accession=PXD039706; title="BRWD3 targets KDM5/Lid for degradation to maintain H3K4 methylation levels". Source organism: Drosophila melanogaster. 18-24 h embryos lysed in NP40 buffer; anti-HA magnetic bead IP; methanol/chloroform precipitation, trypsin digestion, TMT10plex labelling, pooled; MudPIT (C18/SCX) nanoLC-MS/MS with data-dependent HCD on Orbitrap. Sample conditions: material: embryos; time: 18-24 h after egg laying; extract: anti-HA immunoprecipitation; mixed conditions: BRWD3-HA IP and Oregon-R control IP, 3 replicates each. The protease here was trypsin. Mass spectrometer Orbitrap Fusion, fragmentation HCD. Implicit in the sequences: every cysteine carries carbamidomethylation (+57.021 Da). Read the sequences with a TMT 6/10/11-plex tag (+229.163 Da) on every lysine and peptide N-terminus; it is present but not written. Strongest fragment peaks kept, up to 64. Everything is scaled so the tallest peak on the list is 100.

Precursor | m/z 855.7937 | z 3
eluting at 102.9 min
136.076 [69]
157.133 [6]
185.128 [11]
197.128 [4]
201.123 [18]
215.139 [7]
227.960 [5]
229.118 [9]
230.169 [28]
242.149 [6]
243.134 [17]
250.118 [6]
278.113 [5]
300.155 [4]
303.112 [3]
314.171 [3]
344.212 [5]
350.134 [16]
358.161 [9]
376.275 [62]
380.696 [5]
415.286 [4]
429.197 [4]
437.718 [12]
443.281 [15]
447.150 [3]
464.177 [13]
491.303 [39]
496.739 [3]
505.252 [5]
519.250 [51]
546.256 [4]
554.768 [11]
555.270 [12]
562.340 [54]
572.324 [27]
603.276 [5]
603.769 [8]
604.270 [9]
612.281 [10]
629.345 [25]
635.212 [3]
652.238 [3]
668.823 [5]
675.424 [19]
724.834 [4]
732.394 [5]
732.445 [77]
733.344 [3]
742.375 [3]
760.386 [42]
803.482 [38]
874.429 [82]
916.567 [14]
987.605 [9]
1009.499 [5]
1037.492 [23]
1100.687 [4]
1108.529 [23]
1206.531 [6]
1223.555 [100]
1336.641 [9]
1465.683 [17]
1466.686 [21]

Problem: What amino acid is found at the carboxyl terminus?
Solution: K = lysine.

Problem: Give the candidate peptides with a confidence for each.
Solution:
1. NVEGMNYADIEIALAGLADK | secure

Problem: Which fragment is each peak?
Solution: y1 = 376.275, y2 = 491.303, y3 = 562.340, y4 = 675.424, y5 = 732.445, y6 = 803.482, y7 = 916.567, y8 = 987.605, y9 = 1100.687, b1 = 344.212, b2 = 443.281, b3 = 572.324, b4 = 629.345, b5 = 760.386, b6 = 874.429, b7 = 1037.492, b8 = 1108.529, b9 = 1223.555, b10 = 1336.641, b11 = 1465.683, b5-H2O = 742.375, b9-NH3 = 1206.531, a2 = 415.286, a5 = 732.394, a7 = 1009.499, internal IA-CO = 157.133, internal IA = 185.128, internal VE-CO = 201.123, internal IE-CO = 215.139, internal VE = 229.118, internal LAG = 242.149, internal IE = 243.134, internal NY-CO = 250.118, internal NY = 278.113, internal ADI = 300.155, internal GMN = 303.112, internal EIA = 314.171, internal YAD = 350.134, internal DIE = 358.161, internal ADIE = 429.197, internal NYAD = 464.177, imm Y = 136.076, whole tag = 230.169, b11 iso1 = 1466.686

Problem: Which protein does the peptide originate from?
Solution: Dihydrolipoyllysine-residue succinyltransferase component of 2-oxoglutarate dehydrogenase complex, mitochondrial (Dlst, Q9VGQ1), residues 349 to 368.

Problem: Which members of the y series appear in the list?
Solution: y1, y2, y3, y4, y5, y6, y7, y8 and y9.

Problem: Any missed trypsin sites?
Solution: Count: 0.